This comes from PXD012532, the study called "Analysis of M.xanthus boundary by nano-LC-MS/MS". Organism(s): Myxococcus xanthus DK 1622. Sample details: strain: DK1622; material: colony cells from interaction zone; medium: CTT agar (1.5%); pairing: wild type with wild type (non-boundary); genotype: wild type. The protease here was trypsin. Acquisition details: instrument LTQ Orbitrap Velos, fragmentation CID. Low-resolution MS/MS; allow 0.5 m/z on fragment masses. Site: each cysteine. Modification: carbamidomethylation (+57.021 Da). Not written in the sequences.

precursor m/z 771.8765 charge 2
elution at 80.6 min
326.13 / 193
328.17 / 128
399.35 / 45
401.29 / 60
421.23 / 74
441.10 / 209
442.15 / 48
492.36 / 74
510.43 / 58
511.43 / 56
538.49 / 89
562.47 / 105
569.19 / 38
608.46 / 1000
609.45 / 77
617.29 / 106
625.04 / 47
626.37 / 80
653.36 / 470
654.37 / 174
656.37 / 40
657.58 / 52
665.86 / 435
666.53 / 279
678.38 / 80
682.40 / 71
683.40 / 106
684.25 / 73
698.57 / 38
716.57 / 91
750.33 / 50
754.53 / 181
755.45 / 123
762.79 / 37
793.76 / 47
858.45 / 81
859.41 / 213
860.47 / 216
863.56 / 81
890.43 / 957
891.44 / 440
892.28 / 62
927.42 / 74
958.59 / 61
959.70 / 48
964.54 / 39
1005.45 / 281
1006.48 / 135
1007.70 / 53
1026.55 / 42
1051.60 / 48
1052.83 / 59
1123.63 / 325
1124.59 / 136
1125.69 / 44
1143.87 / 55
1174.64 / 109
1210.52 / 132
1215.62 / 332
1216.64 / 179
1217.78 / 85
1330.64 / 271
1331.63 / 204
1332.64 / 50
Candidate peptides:
  VIDPLDPDWTESR - firm, 99%
Modified residues: none | Molecular formula: C68H103N17O24 | Theoretical neutral mass: 1541.7362 Da | Precursor mass error: +1.5 ppm | Intensity explained: 56% | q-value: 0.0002 | Protein match: Zinc-regulated TonB-dependent outer membrane receptor (MXAN_2952, Q1D861) | Measured neutral mass: 1541.738 Da | Stretches of unproven order: V1-I2, P4-L5, T10-R13
Fragment annotation: 608.46 (y10++), 890.43 (y7+), 653.36 (b6+), 891.44 (y7+ 13C), 665.86 (y11++), 1215.62 (y10+), 1005.45 (y8+), 1330.64 (y11+), 1331.63 (y11+ 13C), 1216.64 (y10+ 13C), 654.37 (b6+ 13C), 1006.48 (y8+ 13C), 328.17 (b3+), 538.49 (b5+), 678.38 (y5+), 492.36 (y4+), 510.43 (a5+), 750.33 (b7+), 1051.60 (b9+)